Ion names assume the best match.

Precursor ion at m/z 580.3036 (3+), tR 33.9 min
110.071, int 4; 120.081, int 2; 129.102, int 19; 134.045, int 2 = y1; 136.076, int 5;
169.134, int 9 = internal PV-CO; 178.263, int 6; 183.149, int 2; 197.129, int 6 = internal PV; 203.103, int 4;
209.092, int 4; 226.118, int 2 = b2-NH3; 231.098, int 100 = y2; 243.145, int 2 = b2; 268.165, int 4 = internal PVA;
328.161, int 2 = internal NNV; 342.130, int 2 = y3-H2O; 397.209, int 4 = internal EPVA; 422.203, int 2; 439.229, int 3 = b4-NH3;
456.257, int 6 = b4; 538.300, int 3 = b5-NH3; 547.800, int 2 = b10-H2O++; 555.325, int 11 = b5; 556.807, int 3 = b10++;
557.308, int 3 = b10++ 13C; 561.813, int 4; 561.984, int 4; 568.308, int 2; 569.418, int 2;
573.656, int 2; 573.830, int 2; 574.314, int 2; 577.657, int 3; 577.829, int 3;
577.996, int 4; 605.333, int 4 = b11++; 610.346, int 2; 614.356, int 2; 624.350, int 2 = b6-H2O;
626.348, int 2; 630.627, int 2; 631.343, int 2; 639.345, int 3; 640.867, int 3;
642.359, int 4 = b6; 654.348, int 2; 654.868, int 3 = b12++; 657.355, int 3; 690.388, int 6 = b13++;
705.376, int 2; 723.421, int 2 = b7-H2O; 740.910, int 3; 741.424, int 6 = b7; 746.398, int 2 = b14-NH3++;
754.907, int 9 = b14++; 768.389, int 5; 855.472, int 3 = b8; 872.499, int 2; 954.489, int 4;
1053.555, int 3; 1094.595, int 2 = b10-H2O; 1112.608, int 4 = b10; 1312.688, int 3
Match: KNNVVSVNKEPVAEPD (secure, 99%)
Mods: none; Elemental formula: C74H123N21O27; Calculated mass: 1737.8897 Da; Backbone bonds with an ion: 12 of 15; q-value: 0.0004; Protein match: Transforming growth factor-beta-induced protein ig-h3 (TGFBI, Q15582); Protein's organism: Homo sapiens; Observed mass: 1737.889 Da; Residues whose order the peaks leave open: K1-N2, N3-V4, K9-E10

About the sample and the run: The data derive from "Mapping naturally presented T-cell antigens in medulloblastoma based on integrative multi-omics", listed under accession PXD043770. Sampled organism(s): Homo sapiens. Recorded for this sample: material: brain tumor tissue; clinical group: medulloblastoma; extract: HLA class II immunoprecipitation (Tü39 and L243). The analysis was done without digesting the sample with a protease. Acquisition details: instrument Orbitrap Fusion Lumos, fragmentation HCD.